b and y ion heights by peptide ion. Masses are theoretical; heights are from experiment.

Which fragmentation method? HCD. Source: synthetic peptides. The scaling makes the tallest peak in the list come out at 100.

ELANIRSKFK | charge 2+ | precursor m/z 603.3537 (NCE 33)
147.113 = 100.0 (y1)
243.134 = 30.0 (b2)
294.181 = 31.0 (y2)
482.290 = 32.0 (y8 2+)
530.301 = 27.0 (b9 2+)
538.832 = 35.0 (y9 2+)
665.409 = 25.0 (y5)
892.536 = 51.0 (y7)
912.526 = 59.0 (b8)
963.573 = 90.0 (y8)
1059.595 = 50.0 (b9)

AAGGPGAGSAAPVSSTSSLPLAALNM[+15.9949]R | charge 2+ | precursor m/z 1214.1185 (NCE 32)
175.119 = 11.0 (y1)
257.124 = 4.0 (b4)
322.154 = 5.0 (y2)
354.177 = 7.0 (b5)
411.199 = 29.0 (b6)
436.197 = 16.0 (y3)
482.236 = 31.0 (b7)
539.257 = 12.0 (b8)
549.281 = 16.0 (y4)
620.318 = 25.0 (y5)
626.289 = 21.0 (b9)
691.356 = 19.0 (y6)
697.326 = 27.0 (b10)
768.363 = 36.0 (b11)
804.440 = 3.0 (y7)
830.440 = 5.0 (y16 2+)
865.416 = 4.0 (b12)
901.492 = 100.0 (y8)
964.485 = 10.0 (b13)
973.504 = 4.0 (y20 2+)
1014.576 = 11.0 (y9)
1086.060 = 10.0 (y23 2+)
1101.609 = 8.0 (y10)
1114.571 = 4.0 (y24 2+)
1188.641 = 13.0 (y11)
1289.688 = 9.0 (y12)
1376.720 = 7.0 (y13)
1463.752 = 22.0 (y14)
1659.873 = 79.0 (y16)
1730.911 = 15.0 (y17)
1801.948 = 10.0 (y18)
1888.980 = 4.0 (y19)
1946.001 = 12.0 (y20)

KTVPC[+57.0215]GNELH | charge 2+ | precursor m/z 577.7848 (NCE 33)
156.077 = 96.0 (y1)
230.150 = 12.0 (b2)
269.161 = 14.0 (y2)
329.218 = 25.0 (b3)
398.203 = 3.0 (y3)
413.679 = 25.0 (y7 2+)
443.708 = 1.0 (b8 2+)
463.213 = 6.0 (y8 2+)
569.268 = 16.0 (y5)
729.298 = 10.0 (y6)
757.366 = 2.0 (b7)
826.351 = 100.0 (y7)
886.409 = 7.0 (b8)
925.420 = 11.0 (y8)
999.493 = 10.0 (b9)
1026.467 = 8.0 (y9)

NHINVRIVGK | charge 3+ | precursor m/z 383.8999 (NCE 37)
147.113 = 41.3 (y1)
204.134 = 55.6 (y2)
252.109 = 100.0 (b2)
303.203 = 12.7 (y3)
336.232 = 3.2 (y6 2+)
365.193 = 17.5 (b3)
367.706 = 38.1 (b6 2+)
393.253 = 6.3 (y7 2+)
416.287 = 4.8 (y4)
424.248 = 7.9 (b7 2+)
449.795 = 7.9 (y8 2+)
473.783 = 3.2 (b8 2+)
479.236 = 4.8 (b4)
572.388 = 11.1 (y5)
578.305 = 3.2 (b5)
671.456 = 14.3 (y6)
734.406 = 3.2 (b6)
785.499 = 52.4 (y7)
898.583 = 6.3 (y8)

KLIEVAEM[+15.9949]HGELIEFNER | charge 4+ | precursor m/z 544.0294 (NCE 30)
175.119 = 11.0 (y1)
242.186 = 4.0 (b2)
283.140 = 7.0 (y4 2+)
304.162 = 8.0 (y2)
355.270 = 4.0 (b3)
418.204 = 38.0 (y3)
484.313 = 5.0 (b4)
534.281 = 3.0 (b9 2+)
562.792 = 8.0 (b10 2+)
565.273 = 75.0 (y4)
583.381 = 8.0 (b5)
627.313 = 100.0 (b11 2+)
654.419 = 2.0 (b6)
683.855 = 99.0 (b12 2+)
694.315 = 75.0 (y5)
740.397 = 15.0 (b13 2+)
783.461 = 2.0 (b7)
804.919 = 8.0 (b14 2+)
807.400 = 4.0 (y6)

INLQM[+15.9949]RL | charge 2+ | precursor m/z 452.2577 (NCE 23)
132.102 = 22.4 (y1)
228.134 = 72.4 (b2)
338.694 = 12.1 (y5 2+)
341.218 = 15.5 (b3)
386.710 = 15.5 (b6 2+)
395.716 = 22.4 (y6 2+)
435.238 = 29.3 (y3)
563.297 = 53.5 (y4)
676.381 = 100.0 (y5)
772.413 = 12.1 (b6)
790.424 = 72.4 (y6)

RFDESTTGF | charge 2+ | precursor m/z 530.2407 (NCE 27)
166.086 = 87.0 (y1)
223.108 = 100.0 (y2)
324.155 = 21.0 (y3)
419.204 = 8.0 (b3)
425.203 = 2.0 (y4)
512.235 = 27.0 (y5)
548.246 = 13.0 (b4)
635.278 = 16.0 (b5)
736.326 = 52.0 (b6)
837.374 = 98.0 (b7)
894.395 = 89.0 (b8)

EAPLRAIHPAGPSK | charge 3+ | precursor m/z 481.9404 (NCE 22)
147.113 = 5.3 (y1)
201.087 = 10.5 (b2)
278.658 = 52.6 (y6 2+)
347.188 = 5.3 (y7 2+)
444.756 = 47.4 (b8 2+)
556.309 = 57.9 (y6)
557.312 = 10.5 (b11 2+)
622.367 = 100.0 (y12 2+)
649.354 = 26.3 (b13 2+)
751.446 = 10.5 (b7)
888.505 = 21.1 (b8)

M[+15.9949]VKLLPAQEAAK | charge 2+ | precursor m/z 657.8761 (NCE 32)
147.113 = 18.0 (y1)
218.150 = 15.0 (y2)
247.111 = 21.0 (b2)
289.187 = 14.0 (y3)
349.717 = 2.0 (b6 2+)
357.693 = 3.0 (y7 2+)
375.206 = 10.0 (b3)
385.236 = 3.0 (b7 2+)
418.230 = 8.0 (y4)
449.265 = 11.0 (b8 2+)
488.290 = 22.0 (b4)
513.786 = 13.0 (b9 2+)
534.824 = 19.0 (y10 2+)
546.288 = 5.0 (y5)
549.305 = 2.0 (b10 2+)
584.358 = 1.0 (y11 2+)
601.374 = 26.0 (b5)
714.378 = 100.0 (y7)
769.464 = 7.0 (b7)
827.462 = 40.0 (y8)
897.523 = 4.0 (b8)
940.546 = 33.0 (y9)
1026.565 = 2.0 (b9)
1068.641 = 19.0 (y10)
1097.602 = 2.0 (b10)
1167.710 = 2.0 (y11)
1168.639 = 2.0 (b11)

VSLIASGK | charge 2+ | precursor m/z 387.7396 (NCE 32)
147.113 = 18.0 (y1)
187.108 = 28.0 (b2)
204.134 = 36.0 (y2)
291.166 = 83.0 (y3)
300.192 = 1.0 (b3)
362.203 = 100.0 (y4)
475.287 = 51.0 (y5)
588.372 = 34.0 (y6)
675.404 = 53.0 (y7)

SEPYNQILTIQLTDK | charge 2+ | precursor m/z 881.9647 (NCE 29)
147.113 = 2.0 (y1)
217.082 = 6.0 (b2)
262.140 = 4.0 (y2)
314.135 = 3.0 (b3)
363.187 = 9.0 (y3)
476.271 = 8.0 (y4)
477.198 = 1.0 (b4)
591.241 = 3.0 (b5)
604.330 = 13.0 (y5)
643.869 = 1.0 (y11 2+)
717.414 = 9.0 (y6)
719.299 = 4.0 (b6)
773.927 = 100.0 (y13 2+)
818.462 = 23.0 (y7)
832.384 = 3.0 (b7)
931.546 = 40.0 (y8)
945.468 = 1.0 (b8)
1044.630 = 22.0 (y9)
1172.688 = 10.0 (y10)
1286.731 = 16.0 (y11)
1449.795 = 3.0 (y12)
1546.848 = 4.0 (y13)

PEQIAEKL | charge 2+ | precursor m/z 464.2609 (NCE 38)
132.102 = 54.0 (y1)
227.103 = 59.0 (b2)
260.197 = 46.0 (y2)
355.161 = 100.0 (b3)
389.239 = 9.0 (y3)
460.277 = 21.0 (y4)
468.245 = 14.0 (b4)
539.282 = 13.0 (b5)
573.361 = 6.0 (y5)
668.325 = 3.0 (b6)
701.419 = 3.0 (y6)
830.462 = 5.0 (y7)

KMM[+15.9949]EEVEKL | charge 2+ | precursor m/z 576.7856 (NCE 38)
132.102 = 16.7 (y1)
260.143 = 11.1 (b2)
260.197 = 100.0 (y2)
389.239 = 16.7 (y3)
407.178 = 11.1 (b3)
488.308 = 11.1 (y4)
536.221 = 16.7 (b4)
617.350 = 5.6 (y5)
665.263 = 61.1 (b5)
764.332 = 55.5 (b6)
893.374 = 38.9 (b7)
1024.469 = 11.1 (y8)